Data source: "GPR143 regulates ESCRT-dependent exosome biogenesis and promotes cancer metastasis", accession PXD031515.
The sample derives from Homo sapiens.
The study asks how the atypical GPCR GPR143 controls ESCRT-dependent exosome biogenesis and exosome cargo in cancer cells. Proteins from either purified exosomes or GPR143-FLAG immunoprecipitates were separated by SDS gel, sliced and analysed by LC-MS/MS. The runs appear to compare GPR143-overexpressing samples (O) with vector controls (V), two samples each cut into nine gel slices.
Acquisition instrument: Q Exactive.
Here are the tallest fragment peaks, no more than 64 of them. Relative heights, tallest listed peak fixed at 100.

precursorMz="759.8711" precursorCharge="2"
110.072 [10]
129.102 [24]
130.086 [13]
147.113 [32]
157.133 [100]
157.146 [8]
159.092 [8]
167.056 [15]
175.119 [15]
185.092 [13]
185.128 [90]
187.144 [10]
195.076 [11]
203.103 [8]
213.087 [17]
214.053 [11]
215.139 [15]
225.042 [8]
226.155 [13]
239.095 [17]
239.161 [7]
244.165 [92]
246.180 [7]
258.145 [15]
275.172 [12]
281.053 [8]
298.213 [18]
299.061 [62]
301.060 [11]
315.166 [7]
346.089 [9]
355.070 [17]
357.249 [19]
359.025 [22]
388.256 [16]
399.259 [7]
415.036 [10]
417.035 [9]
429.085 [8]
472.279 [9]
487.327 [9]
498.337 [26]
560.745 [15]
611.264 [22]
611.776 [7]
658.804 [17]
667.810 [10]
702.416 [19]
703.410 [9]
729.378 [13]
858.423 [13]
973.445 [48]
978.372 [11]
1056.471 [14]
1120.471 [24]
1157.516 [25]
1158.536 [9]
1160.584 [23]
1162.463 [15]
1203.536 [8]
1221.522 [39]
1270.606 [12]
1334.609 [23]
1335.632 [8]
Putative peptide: AILTM[Oxidation]DEQEDLPK
Assignment confidence: very strong
Other possibilities: -
Precursor mass error: -0.4 ppm; Explained intensity: 61%; Bond coverage: 10 of 12; Source protein: Disheveled-associated activator of morphogenesis 1 (DAAM1, Q9Y4D1); Measured neutral mass: 1517.728 Da
Peak annotations:
157.133 a2
244.165 y2
185.128 b2
973.445 y8
1221.522 y10
147.113 y1
1157.516 y10-CH4SO
1120.471 y9
129.102 y1-H2O
1334.609 y11
611.264 y10^2
357.249 y3
298.213 b3
658.804 y11-H2O^2
560.745 y9^2
215.139 int. LT
1056.471 y9-CH4SO
226.155 y2-H2O
858.423 y7
729.378 y6
130.086 y1-NH3
1270.606 y11-CH4SO
187.144 int. LT-CO
667.810 y11^2
472.279 y4
1158.536 y10-CH4SO isotope
1335.632 y11 isotope
611.776 y10^2 isotope
399.259 b4